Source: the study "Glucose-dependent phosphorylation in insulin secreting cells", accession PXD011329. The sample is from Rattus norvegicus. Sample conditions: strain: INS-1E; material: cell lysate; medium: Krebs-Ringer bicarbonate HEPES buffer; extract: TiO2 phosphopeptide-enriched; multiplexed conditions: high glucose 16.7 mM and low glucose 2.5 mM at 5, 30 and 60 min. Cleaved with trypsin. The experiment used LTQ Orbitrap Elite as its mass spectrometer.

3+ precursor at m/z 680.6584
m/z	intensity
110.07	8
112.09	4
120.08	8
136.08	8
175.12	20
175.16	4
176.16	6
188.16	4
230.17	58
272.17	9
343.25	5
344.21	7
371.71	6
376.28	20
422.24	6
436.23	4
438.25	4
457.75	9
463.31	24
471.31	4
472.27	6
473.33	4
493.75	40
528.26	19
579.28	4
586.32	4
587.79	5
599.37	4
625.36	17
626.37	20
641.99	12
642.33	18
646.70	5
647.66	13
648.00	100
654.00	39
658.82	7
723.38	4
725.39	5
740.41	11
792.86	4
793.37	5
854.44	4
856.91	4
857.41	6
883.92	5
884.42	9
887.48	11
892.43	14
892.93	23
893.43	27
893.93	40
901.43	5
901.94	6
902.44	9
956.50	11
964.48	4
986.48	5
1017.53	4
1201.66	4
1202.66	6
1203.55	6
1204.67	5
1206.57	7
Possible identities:
1. [+229.1629]-NQNREDS[+79.9663]FNYSK[+229.1629], 99%
PTMs: a TMT 6/10/11-plex tag on the N-terminus, phosphorylation on S7 and a TMT 6/10/11-plex tag on K12 | Formula: C78[13C]8H133N22[15N]2O31P | Calculated mass: 2038.9515 Da | Precursor error: +0.9 ppm | Matched intensity: 50%
Fragment ions:
  376.28 y1 +K[+229.1629]
  463.31 y2 +S
  626.37 y3 +Y
  740.41 y4 +N
  887.48 y5 +F
  344.21 b1 +[+229.1629]-N
  472.27 b2 +Q
  586.32 b3 +N
  371.71 b4^2 +R
  436.23 b5^2 +E
  986.48 b6 +D
  493.75 b6^2
  723.38 y4-NH3
  956.50 y6-H3PO4
  725.39 b4-NH3
  854.44 b5-NH3
  528.26 b7-H3PO4^2
  658.82 b9-H3PO4^2
  648.00 precursor-H3PO4^3
  112.09 imm(R-NH3)
  120.08 imm(F)
  136.08 imm(Y)
  230.17 intact tag